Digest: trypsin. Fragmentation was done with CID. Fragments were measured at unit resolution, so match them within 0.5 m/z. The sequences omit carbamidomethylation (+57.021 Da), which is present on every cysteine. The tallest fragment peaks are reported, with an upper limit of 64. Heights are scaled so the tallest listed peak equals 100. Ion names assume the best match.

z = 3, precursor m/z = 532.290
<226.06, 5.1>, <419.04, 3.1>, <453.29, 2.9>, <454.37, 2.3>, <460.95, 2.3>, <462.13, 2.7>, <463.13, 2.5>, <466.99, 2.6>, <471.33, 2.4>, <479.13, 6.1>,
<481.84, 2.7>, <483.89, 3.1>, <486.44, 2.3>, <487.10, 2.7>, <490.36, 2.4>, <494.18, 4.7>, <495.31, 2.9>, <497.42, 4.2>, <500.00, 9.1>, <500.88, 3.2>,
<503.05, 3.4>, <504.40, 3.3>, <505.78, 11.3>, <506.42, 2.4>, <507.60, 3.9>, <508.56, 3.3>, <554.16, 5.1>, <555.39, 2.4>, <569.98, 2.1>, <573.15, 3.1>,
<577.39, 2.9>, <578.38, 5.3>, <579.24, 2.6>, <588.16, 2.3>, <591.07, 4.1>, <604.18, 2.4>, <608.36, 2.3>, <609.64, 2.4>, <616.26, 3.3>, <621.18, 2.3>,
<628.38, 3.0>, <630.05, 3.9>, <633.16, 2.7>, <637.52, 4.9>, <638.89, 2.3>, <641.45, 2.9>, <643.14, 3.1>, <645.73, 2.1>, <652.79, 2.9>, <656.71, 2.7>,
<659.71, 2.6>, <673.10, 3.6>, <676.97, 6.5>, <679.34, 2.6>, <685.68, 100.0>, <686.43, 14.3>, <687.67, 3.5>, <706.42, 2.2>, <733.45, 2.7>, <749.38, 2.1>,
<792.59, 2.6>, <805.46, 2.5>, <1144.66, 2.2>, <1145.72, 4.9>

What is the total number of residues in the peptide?
The peptide has 14 residues.

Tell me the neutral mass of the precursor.
1593.848 Da, obtained as 3 × (m/z − 1.00728).

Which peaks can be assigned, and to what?
mz,ion
685.68,y12 2+
226.06,b2
500.00,y9-H2O 2+

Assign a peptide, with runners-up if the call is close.
QPKKPEKSAAEEPR (0.90)

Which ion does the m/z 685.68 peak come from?
It is y12 2+ at m/z 685.68: the last 12 residues (KKPEKSAAEEPR), charge 2+.

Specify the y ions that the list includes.
y12.

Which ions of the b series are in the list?
b2.

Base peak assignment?
m/z 685.68 represents y12 2+, namely the last 12 residues (KKPEKSAAEEPR), charge 2+.